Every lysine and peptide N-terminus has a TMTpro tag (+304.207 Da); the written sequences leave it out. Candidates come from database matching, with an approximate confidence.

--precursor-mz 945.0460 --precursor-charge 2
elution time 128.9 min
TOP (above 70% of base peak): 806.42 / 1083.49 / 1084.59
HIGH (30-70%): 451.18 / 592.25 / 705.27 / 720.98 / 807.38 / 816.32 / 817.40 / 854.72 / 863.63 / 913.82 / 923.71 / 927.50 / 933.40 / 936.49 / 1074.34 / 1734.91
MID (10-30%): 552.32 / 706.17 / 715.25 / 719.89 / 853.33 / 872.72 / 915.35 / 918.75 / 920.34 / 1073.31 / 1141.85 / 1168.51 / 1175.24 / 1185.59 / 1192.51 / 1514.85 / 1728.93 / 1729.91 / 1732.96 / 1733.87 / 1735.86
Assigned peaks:
451.18,y1 +K
715.25,y3 +TY
816.32,y4 +T
915.35,y5 +V
1083.49,y7 +PA
592.25,b3 +ASE
705.27,b4 +L
806.42,b5 +T
706.17,b4 13C
Putative peptide: ASELTPAVTTYK
Assignment confidence: 0.99
Chemical formula: C73[13C]14H143N15[15N]4O26
Matched intensity: 26%
Bond coverage: 7 of 11
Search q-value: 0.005
Protein: Immunoglobulin G-binding protein G (spg, P06654)
Position in protein: 289-300
Precursor neutral mass: 1888.077 Da
Termini: one end was not made by the enzyme

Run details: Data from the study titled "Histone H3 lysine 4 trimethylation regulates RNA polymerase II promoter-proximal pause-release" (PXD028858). The origin of the sample is Mus musculus. Experimental condition: strain: E14 embryonic stem cells, DPY30-mAID; material: cells; extract: immunoprecipitate; mixed conditions: vehicle (DMSO) 0 h and auxin 8 h; anti-RNA polymerase II and IgG control pull-downs. Protease: trypsin. These are CID spectra acquired on Orbitrap Fusion Lumos. Fragment tolerance: 0.5 m/z.